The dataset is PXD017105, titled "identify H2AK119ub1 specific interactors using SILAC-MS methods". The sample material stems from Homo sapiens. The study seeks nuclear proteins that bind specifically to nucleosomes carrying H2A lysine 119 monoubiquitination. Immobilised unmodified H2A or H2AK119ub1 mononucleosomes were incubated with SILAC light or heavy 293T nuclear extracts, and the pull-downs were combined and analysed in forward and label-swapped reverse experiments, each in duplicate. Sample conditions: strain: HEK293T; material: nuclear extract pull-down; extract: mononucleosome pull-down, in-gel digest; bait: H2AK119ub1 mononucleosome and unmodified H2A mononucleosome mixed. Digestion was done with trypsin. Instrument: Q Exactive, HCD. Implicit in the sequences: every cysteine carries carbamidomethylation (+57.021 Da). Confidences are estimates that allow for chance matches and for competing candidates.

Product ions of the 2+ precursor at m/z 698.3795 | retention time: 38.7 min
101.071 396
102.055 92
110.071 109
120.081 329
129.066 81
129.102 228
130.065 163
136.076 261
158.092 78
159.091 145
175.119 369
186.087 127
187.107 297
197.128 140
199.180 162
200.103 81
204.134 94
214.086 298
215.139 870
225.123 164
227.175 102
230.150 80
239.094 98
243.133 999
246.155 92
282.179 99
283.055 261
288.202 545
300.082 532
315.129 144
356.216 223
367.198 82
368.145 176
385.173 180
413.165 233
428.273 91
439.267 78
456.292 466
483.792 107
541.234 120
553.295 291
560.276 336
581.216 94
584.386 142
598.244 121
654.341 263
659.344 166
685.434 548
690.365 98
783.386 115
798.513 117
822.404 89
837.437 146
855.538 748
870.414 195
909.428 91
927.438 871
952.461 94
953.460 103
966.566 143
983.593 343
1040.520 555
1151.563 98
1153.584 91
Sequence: ELILGSETPSSPR[Label:13C(6)15N(4)] (very likely)
PTMs: a heavy SILAC label on R13 | Elemental formula: C53[13C]6H100N12[15N]4O22 | Theoretical neutral mass: 1394.7281 Da | Mass error: +11.7 ppm | Share of listed intensity explained: 32% | Bonds covered: 8 of 12 | Protein match: Adrenocortical dysplasia protein homolog (ACD, Q96AP0) | Protein's organism: Homo sapiens
Labelled peaks:
  102.06 a1
  215.14 a2
  225.12 b2-H2O
  243.13 b2
  282.18 y2
  356.22 b3
  553.30 y5
  654.34 y6
  783.39 y7
  870.41 y8
  909.43 y9-H2O
  927.44 y9
  1040.52 y10